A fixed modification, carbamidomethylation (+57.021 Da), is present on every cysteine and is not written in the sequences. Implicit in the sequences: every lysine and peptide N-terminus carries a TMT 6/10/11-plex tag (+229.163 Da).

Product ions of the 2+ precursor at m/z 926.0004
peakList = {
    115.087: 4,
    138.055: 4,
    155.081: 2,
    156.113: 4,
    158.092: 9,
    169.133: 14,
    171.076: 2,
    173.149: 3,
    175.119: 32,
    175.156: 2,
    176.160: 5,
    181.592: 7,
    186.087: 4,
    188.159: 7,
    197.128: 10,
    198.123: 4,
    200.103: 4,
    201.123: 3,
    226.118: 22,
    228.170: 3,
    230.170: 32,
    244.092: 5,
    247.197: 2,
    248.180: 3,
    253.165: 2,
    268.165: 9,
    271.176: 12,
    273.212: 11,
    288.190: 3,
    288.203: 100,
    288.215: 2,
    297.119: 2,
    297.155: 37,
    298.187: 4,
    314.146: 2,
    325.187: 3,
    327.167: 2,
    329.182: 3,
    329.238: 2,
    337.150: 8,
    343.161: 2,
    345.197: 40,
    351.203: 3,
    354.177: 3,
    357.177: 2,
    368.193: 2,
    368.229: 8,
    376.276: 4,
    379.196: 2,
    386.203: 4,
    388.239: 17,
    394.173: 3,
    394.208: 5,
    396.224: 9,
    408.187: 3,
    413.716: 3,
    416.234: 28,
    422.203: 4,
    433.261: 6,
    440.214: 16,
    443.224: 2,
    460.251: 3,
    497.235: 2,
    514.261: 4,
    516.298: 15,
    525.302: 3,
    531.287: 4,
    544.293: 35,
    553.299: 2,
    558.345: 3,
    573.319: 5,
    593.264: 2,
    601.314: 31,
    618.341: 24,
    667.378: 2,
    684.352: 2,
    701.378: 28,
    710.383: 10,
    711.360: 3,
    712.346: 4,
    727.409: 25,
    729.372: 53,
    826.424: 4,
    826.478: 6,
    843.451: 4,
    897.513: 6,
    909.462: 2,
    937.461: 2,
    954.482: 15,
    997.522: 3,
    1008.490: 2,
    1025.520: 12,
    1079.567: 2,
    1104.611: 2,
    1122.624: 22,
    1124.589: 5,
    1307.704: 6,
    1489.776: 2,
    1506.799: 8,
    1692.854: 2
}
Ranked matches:
  DAQGQPQAVPVAGDLR (99%)
Mods: only the fixed ones; Chemical formula: C76[13C]4H132N23[15N]O26; Calculated monoisotopic mass: 1849.9849 Da; Intensity explained: 80%; Bond coverage: 13 of 15; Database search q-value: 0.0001; Stretches of unproven order: P10-V11, G13-D14
Ion assignments: 288.203 = y2, 729.372 = b5, 345.197 = b1, 297.155 = PQA internal, 544.293 = b3, 175.119 = y1, 230.170 = cleaved tag, 601.314 = b4, 416.234 = b2, 701.378 = a5, 727.409 = y7, 1122.624 = y11, 226.118 = QP internal, 388.239 = a2, 440.214 = PVAGD internal, 954.482 = b7, 516.298 = a3, 169.133 = VP-CO internal, 271.176 = y2-NH3, 1025.520 = b8, 197.128 = VP internal, 710.383 = y7-NH3, 396.224 = PQAV internal, 268.165 = AVP internal, 158.092 = y1-NH3, 1506.799 = y15, 1307.704 = y13, 897.513 = y9, 826.478 = y8, 244.092 = AGD internal, 573.319 = a4, 1124.589 = b9, 386.203 = y3-NH3, 514.261 = y5-NH3, 712.346 = b5-NH3, 200.103 = AQ internal, 531.287 = y5, 198.123 = QP-CO internal, 186.087 = QG internal, 826.424 = b6, 460.251 = y4, 997.522 = a8, 711.360 = b5-H2O, 325.187 = PVAG internal, 354.177 = QPQ internal, 443.224 = y4-NH3, 553.299 = y11-NH3^2, 343.161 = VAGD internal, 1008.490 = b8-NH3, 314.146 = QGQ internal, 1489.776 = y15-NH3, 937.461 = b7-NH3, 1104.611 = y11-H2O, 357.177 = AGDL internal

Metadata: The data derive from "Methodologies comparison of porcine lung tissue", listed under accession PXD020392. The sample was prepared from Sus scrofa domesticus. The study compares lung proteomes of control pigs and pigs that breathed hydrogen sulfide, using this as a test case for MS2, SPS-MS3 and real-time-search MS3 acquisition of TMT-labelled peptides. All conditions are pooled in one TMT 11-plex, so each run holds a mix of control and H2S samples and differs only in acquisition method. Sample conditions: material: lung tissue; tmt mix: control and hydrogen sulfide inhalation lung samples; fraction: fraction 4. The peptides come from proteins digested with trypsin. Instrument used: Orbitrap Fusion Lumos. Fragmentation used: HCD.